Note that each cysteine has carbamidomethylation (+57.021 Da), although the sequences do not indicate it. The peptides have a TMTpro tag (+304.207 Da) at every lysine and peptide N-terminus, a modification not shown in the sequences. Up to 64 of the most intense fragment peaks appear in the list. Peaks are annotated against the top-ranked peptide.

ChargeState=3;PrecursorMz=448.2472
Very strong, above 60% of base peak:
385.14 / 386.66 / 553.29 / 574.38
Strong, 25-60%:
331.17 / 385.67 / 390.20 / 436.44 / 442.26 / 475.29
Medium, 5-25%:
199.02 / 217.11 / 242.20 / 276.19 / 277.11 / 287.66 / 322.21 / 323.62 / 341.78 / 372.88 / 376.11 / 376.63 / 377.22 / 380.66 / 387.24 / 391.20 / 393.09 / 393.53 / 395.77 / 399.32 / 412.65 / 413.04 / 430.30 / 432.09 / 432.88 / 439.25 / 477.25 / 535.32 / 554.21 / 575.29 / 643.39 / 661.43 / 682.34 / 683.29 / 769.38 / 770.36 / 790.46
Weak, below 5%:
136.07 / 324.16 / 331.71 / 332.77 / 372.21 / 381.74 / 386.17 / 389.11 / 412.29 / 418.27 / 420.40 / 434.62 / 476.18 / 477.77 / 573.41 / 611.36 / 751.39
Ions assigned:
276.19,y2 +TR
390.20,y3 +N
553.29,y4 +Y
277.11,y4++
682.34,y5 +E
341.78,y5++
769.38,y6 +S
385.14,y6++
434.62,y7++ +V
418.27,b1 +L
475.29,b2 +G
574.38,b3 +V
287.66,b3++
661.43,b4 +S
331.17,b4++
790.46,b5 +E
395.77,b5++
477.25,b6++ +Y
372.21,y3-H2O
643.39,b4-H2O
322.21,b4-H2O++
386.66,b5-H2O++
442.26,precursor-H2O+++
136.07,Imm-Y
391.20,y3 13C
476.18,b2 13C
554.21,y4 13C
575.29,b3 13C
683.29,y5 13C
770.36,y6 13C
Assignment: LGVSEYNTR
ID confidence: 99%
Chemical formula: C52[13C]7H96N14[15N]2O19
Error: -1.2 ppm
Matched intensity: 70%
Bond coverage: 7 of 8
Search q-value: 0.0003
Residues whose order the peaks leave open: T8-R9

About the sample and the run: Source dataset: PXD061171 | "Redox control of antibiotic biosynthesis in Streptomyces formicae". The sample under study is from Streptomyces formicae. Sample details: material: whole-cell biomass; medium: SFM agar; time: 5 days growth. The proteins were cleaved with trypsin. Measured on Orbitrap Eclipse (CID). Expect fragment mass errors of up to 0.5 m/z.